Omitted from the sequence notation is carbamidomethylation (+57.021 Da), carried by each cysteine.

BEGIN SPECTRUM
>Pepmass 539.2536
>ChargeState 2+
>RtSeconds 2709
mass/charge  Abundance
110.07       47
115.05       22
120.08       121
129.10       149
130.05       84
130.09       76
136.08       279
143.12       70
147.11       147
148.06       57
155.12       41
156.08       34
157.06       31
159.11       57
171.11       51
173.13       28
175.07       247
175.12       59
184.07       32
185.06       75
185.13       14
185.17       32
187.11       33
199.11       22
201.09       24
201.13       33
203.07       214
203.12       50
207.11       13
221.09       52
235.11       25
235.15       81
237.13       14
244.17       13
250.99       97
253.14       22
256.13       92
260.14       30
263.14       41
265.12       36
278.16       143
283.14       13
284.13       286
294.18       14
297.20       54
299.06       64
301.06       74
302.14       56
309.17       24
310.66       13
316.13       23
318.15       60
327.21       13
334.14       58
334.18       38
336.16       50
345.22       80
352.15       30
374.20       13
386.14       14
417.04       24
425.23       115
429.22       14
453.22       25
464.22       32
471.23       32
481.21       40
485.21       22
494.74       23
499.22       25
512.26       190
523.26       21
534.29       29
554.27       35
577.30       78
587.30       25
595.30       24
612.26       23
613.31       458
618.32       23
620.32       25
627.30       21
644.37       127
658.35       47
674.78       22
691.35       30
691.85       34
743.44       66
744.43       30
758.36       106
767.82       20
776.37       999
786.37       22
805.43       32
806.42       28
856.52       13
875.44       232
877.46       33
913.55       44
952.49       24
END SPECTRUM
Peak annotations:
mz,ion
147.11,y1
278.16,y2
425.23,y3
512.26,y4
613.31,y5
776.37,y6
875.44,y7
203.07,b2
302.14,b3
129.10,y1-H2O
130.09,y1-NH3
260.14,y2-H2O
595.30,y5-H2O
758.36,y6-H2O
429.22,y7-H2O++
185.06,b2-H2O
284.13,b3-H2O
175.07,a2
159.11,internal-SV-CO
187.11,internal-SV
207.11,internal-SF-CO
235.11,internal-SF
235.15,internal-VY-CO
237.13,internal-YT-CO
263.14,internal-VY
265.12,internal-YT
318.15,internal-TSF-H2O
334.14,internal-YTS-H2O
336.16,internal-TSF
352.15,internal-YTS
499.22,internal-YTSF
120.08,immonium F
136.08,immonium Y
Peptide matches:
  N[Deamidated]SVYTSFMK | secure, 99%
Mods: deamidation on N1 | Calculated monoisotopic mass: 1076.4848 Da | Intensity explained: 64% | Backbone bonds with an ion: 7 of 8 | From protein: 5'-AMP-activated protein kinase subunit gamma-1 (PRKAG1, P54619) | Location: 26-34 | Species: Homo sapiens | Measured neutral mass: 1076.493 Da

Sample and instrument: The sample derives from Homo sapiens. The fragments were produced by HCD.